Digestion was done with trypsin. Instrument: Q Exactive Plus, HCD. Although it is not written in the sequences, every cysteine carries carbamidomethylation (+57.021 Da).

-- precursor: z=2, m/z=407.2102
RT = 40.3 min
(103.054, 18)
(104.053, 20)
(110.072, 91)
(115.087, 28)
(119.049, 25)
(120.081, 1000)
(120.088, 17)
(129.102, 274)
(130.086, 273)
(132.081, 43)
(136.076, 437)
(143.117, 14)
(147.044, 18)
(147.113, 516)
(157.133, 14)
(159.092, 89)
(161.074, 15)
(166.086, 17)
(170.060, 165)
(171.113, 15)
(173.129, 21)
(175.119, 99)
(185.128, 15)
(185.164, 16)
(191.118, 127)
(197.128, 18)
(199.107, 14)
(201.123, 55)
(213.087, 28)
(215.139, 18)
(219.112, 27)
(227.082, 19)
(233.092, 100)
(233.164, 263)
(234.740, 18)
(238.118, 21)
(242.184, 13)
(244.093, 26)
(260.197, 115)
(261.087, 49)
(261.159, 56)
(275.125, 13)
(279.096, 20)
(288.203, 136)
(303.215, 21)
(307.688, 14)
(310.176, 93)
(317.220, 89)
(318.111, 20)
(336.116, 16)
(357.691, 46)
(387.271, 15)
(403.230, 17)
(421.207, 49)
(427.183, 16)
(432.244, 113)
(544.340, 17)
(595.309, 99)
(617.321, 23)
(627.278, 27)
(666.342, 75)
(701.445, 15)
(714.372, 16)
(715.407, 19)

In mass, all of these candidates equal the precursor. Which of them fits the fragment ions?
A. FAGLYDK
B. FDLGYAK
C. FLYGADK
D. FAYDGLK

The answer is D, FAYDGLK. Matched b and y ions per candidate: 4 for A, 2 for B, 3 for C and 7 for D.

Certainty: confident
Labelled peaks:
m/z 120.081: F immonium
m/z 129.102: y1-H2O
m/z 130.086: y1-NH3
m/z 136.076: Y immonium
m/z 143.117: int(GL-CO)
m/z 147.113: y1
m/z 171.113: int(GL)
m/z 191.118: a2
m/z 219.112: b2
m/z 260.197: y2
m/z 279.096: int(YD)
m/z 317.220: y3
m/z 336.116: int(YDG)
m/z 432.244: y4
m/z 595.309: y5
m/z 666.342: y6